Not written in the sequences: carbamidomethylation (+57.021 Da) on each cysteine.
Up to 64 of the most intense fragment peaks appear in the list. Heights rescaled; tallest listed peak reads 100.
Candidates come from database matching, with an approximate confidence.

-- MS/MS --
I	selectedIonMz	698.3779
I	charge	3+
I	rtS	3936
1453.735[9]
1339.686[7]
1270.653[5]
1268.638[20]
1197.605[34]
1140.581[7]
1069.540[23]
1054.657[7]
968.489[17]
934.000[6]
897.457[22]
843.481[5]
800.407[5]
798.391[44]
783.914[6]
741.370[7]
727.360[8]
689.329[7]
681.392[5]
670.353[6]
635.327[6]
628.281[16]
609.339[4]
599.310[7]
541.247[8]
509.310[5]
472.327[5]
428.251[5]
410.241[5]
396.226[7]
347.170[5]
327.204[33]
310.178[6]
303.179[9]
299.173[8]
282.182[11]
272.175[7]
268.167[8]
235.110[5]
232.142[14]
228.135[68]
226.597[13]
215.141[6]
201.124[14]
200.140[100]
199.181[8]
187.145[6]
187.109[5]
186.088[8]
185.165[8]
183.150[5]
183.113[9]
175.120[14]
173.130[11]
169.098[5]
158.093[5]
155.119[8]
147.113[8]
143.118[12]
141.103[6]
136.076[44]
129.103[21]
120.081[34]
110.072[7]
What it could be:
1. NLVSLINAAGATAVGLSGHDGR: 0.99
Modifications: none; Formula: C88H149N29O30; Calculated monoisotopic mass: 2092.1025 Da; Explained intensity: 67%; Backbone bonds with an ion: 18 of 21; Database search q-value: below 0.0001; Residues the ladder does not order: N1-L2, S4-L5, G18-H19
Ion assignments: {"200.14": "a2", "228.14": "b2", "798.39": "y8", "1197.61": "y13", "327.20": "b3", "1069.54": "y11", "897.46": "y9", "1268.64": "y14", "968.49": "y10", "628.28": "y6", "232.14": "y2", "175.12": "y1", "201.12": "SL internal", "173.13": "SL-CO internal", "183.11": "SL-H2O internal", "1453.74": "y16", "727.36": "y16²⁺", "186.09": "NA internal", "299.17": "INA internal", "541.25": "y5", "741.37": "y7", "396.23": "b4-H2O", "110.07": "immonium H", "599.31": "y13²⁺", "1140.58": "y12", "1339.69": "y15", "783.91": "y17²⁺", "310.18": "b3-NH3", "187.11": "VS internal", "347.17": "y3", "428.25": "SLIN internal", "158.09": "y1-NH3", "169.10": "VS-H2O internal", "509.31": "b5-H2O"}

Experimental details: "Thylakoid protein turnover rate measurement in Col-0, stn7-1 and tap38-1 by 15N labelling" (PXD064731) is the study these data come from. Sample organism: Arabidopsis thaliana. The sample: strain: Col-0; genotype: wild type; treatment: 15N metabolic labelling. Digestion enzyme: trypsin. Recorded with HCD fragmentation (instrument: Orbitrap Exploris 240).